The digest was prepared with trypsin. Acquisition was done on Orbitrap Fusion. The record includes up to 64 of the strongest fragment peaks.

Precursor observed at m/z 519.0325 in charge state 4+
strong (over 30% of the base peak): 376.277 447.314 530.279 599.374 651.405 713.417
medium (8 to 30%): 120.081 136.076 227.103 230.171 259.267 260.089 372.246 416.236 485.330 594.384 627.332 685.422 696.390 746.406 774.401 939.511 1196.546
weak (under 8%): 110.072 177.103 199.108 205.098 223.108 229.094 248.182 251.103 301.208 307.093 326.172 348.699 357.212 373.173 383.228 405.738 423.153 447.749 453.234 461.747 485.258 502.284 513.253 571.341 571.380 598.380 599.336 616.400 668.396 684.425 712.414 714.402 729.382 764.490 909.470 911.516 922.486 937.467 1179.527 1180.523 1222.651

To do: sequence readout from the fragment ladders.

The precursor's neutral mass is 2072.101 Da, given m/z 519.0325 and charge 4+.

y ladder as read from the C-terminus, with water plus a proton (19.018) as the base:
y1 376.277: +357.259 = K(+229.16)
y2 447.314: +71.037 = A
y3 594.384: +147.070 = F
y4 651.405: +57.021 = G
y5 764.490: +113.085 = L/I
Last y ion to MH+: 1308.62 = an open gap

b ions, from the N-terminus, starting at a proton (1.007):
b1 301.208: +300.201 = A with the terminal +229.16
b2 416.236: +115.028 = D
b3 530.279: +114.043 = N
b4 627.332: +97.053 = P
b5 774.401: +147.069 = F
b6 937.467: +163.066 = Y
b? 1196.546: +259.079 = an open gap

Between the cleavages of b 1196.546 and y 764.490, by the precursor mass: 113.08 = L/I

Putting the steps together: (tmt)-ADNPFY(259.079 Da)LLGFAK(tmt). This is not a full sequence. Mass does not tell L from I, so L stands for either.

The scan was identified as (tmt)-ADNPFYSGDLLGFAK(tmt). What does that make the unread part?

Gap 259.079 -> SGD (259.080)
Its calculated mass is 2072.098 Da, and the precursor gives 2072.101.

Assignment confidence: 0.99
What each peak is: 120.081 = imm. F | 136.076 = imm. Y | 177.103 = int GF-28 | 205.098 = int GF | 223.108 = int YS-28 | 230.171 = tag ion | 251.103 = int YS | 260.089 = int SGD | 301.208 = b1 | 373.173 = int SGDL | 376.277 = y1 | 416.236 = b2 | 423.153 = int YSGD | 447.314 = y2 | 502.284 = a3 | 513.253 = b3-17 | 530.279 = b3 | 594.384 = y3 | 599.336 = a4 | 627.332 = b4 | 651.405 = y4 | 746.406 = a5 | 764.490 = y5 | 774.401 = b5 | 909.470 = a6 | 937.467 = b6 | 1179.527 = b9-17 | 1180.523 = b9-17 isotope | 1196.546 = b9